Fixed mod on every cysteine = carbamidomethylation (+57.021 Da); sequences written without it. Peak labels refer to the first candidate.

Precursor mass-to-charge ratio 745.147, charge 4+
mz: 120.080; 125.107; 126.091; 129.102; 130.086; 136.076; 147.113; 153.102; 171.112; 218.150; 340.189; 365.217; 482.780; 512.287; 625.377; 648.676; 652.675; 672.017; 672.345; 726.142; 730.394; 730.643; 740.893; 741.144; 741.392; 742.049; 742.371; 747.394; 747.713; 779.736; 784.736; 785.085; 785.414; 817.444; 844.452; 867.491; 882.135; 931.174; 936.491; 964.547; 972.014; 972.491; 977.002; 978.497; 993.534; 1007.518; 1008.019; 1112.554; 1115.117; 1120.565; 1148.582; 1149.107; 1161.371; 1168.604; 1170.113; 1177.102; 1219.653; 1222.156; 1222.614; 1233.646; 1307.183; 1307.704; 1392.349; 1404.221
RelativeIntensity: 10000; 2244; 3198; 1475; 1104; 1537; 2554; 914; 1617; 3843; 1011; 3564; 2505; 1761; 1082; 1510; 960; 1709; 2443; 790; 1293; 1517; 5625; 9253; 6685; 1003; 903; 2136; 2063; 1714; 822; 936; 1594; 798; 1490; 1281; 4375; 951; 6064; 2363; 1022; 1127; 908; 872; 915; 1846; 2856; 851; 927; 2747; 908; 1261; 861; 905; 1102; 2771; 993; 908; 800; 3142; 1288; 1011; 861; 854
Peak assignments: 120.080 immonium F; 129.102 y1-H2O; 130.086 y1-NH3; 136.076 immonium Y; 147.113 y1; 171.112 b1; 218.150 y2; 340.189 internal PEL; 365.217 y3; 482.780 y8(2+); 512.287 y4; 625.377 y5; 672.017 b15(3+); 740.893 parent-NH3(4+); 741.144 parent-NH3(4+) iso1; 741.392 parent-NH3(4+) iso2; 747.394 b17(3+); 785.085 b18(3+); 785.414 b18(3+) iso1; 844.452 y20(3+); 867.491 y7; 882.135 y21(3+); 936.491 y22(3+); 964.547 y8; 972.014 b14(2+); 1007.518 b15(2+); 1008.019 b15(2+) iso1; 1120.565 b17(2+); 1168.604 b18-NH3(2+); 1177.102 b18(2+); 1233.646 b19(2+); 1307.183 b20(2+); 1404.221 y22(2+)
Proposed sequence: (ac)-KYLYEIARRHPYFYAPELLFFAK
Confidence: 0.98
Not ruled out: -
Monoisotopic mass: 2976.5691 Da; Share of listed intensity explained: 71%; From protein: Albumin (ALB, P02768); Location: 161-183; Species: Homo sapiens; Order not fixed by the main ion series: Y4-Y14

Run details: Sample from Homo sapiens. Peptides were generated by digestion with trypsin. The method of fragmentation was HCD.